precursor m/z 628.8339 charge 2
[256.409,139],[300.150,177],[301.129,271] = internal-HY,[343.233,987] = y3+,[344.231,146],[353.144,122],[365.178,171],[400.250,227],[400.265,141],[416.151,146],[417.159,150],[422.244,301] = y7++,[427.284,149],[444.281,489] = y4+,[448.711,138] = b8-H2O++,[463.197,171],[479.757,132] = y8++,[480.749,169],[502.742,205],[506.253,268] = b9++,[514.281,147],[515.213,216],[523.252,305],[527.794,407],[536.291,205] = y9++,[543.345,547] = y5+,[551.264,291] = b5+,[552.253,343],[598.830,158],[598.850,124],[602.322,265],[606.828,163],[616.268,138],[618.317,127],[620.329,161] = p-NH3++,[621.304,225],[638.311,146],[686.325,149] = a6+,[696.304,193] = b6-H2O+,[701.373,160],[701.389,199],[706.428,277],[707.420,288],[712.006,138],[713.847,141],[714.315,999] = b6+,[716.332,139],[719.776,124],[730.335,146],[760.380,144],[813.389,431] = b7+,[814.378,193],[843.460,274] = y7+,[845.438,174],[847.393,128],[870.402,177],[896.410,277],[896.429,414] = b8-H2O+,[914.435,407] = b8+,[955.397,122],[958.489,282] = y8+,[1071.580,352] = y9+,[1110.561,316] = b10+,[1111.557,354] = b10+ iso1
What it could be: {"(cam)-GAIDHYVTPVK": "70%"}
Precursor neutral mass: 1255.653 Da

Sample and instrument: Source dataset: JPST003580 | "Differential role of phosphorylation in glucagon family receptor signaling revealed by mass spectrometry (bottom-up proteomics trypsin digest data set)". Species: Homo sapiens. The sample: strain: FreeStyle 293-F; material: cells; treatment: glucagon (1-29); dose: 1 µM; time: 10 min. Digested with trypsin.